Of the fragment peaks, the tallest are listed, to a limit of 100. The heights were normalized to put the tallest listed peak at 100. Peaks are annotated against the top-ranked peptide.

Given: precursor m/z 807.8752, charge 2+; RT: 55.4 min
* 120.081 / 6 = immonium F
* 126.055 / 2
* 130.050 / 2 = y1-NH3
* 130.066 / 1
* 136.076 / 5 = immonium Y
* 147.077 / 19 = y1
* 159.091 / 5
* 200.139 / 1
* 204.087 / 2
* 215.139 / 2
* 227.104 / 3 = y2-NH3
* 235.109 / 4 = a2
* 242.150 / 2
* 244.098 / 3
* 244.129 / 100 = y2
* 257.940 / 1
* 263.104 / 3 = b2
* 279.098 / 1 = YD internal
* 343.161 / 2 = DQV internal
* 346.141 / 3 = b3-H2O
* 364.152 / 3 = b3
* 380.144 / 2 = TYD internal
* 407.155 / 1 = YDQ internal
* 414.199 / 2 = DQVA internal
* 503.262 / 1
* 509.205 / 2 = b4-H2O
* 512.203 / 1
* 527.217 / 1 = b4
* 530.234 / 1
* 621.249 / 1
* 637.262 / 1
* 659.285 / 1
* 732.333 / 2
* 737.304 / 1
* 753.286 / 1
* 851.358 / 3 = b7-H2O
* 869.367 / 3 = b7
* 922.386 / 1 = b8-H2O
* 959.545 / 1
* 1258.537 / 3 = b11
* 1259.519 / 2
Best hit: DFTYDQVAFNGLPQ - 99%
Monoisotopic mass: 1613.7362 Da
Mass error: -0.2 ppm
Intensity explained: 84%
Backbone bonds with an ion: 7 of 13
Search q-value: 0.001
Measured neutral mass: 1613.736 Da
Cleavage: one end was not made by the enzyme

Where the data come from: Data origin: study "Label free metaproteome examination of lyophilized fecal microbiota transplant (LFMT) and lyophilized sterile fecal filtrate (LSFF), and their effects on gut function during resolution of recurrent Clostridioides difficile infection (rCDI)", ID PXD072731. Biological source: Homo sapiens. Metaproteomics of stool from recurrent Clostridioides difficile infection patients treated with lyophilized fecal microbiota transplant (LFMT) or lyophilized sterile fecal filtrate (LSFF), at baseline and 24 weeks after treatment. The investigational products themselves were also compared, split into soluble and insoluble fractions. The runs here appear to be the investigational product fractions. Products resuspended in water, centrifuged into soluble and insoluble fractions; SDS boiling, bead-beating, FASP trypsin/LysC digestion, C18 cleanup; label-free DDA on Vanquish Neo nanoLC with EASY-Spray C18 column and Orbitrap Exploris 480. Peptides were produced with trypsin as the protease. Fragmentation by HCD; spectra measured on Orbitrap Exploris 480.